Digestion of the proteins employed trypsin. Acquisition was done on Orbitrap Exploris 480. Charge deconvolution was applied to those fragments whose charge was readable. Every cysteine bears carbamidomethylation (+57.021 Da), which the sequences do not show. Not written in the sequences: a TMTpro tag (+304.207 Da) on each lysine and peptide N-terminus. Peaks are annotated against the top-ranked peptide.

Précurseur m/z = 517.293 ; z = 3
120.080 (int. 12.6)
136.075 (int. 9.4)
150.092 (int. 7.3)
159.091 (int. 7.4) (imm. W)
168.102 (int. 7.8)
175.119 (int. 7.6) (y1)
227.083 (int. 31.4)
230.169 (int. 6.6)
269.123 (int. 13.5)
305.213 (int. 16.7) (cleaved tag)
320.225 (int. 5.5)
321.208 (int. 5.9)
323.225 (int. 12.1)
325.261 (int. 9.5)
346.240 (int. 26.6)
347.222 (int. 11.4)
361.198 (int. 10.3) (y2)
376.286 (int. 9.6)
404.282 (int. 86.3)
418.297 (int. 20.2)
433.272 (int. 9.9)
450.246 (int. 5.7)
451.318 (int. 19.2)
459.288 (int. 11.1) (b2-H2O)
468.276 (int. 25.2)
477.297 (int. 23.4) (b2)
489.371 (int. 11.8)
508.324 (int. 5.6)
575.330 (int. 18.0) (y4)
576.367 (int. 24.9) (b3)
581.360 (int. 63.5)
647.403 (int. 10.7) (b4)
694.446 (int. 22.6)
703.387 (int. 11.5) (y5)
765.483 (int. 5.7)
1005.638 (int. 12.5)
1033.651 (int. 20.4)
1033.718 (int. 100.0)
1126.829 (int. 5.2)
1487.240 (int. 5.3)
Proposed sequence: ATVAAEQTLWR
Confidence in the match: 0.99
Modified residues: only the fixed ones
Formula: C63[13C]7H113N17[15N]2O20
Monoisotopic mass: 1548.8585 Da
Explained intensity: 19%
Backbone bonds with an ion: 7 of 10
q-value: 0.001
Observed mass: 1548.857 Da
Stretches of unproven order: A1-T2, A5-E6, T8-L9